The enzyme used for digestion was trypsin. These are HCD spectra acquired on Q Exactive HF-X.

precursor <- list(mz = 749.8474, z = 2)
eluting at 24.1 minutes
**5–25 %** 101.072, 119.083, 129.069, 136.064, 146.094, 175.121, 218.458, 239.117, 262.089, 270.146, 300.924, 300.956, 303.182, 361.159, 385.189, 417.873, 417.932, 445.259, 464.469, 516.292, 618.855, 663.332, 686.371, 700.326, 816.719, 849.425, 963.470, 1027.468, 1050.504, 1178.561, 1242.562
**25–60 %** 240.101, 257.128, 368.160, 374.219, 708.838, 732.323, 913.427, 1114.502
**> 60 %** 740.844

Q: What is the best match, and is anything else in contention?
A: QQQSNYSM[Oxidation]AAAQR
Conf.: 99%

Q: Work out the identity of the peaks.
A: 101.072: a1 | 175.121: y1 | 239.117: b2-H2O | 240.101: b2-NH3 | 257.128: b2 | 303.182: y2 | 361.159: internal M[Oxidation]AAA | 368.160: b3-NH3 | 374.219: y3 | 385.189: b3 | 445.259: y4 | 516.292: y5 | 663.332: y6 | 740.844: precursor-H2O++ | 849.425: y8-CH4SO | 913.427: y8 | 963.470: y9-CH4SO | 1027.468: y9 | 1050.504: y10-CH4SO | 1114.502: y10 | 1178.561: y11-CH4SO | 1242.562: y11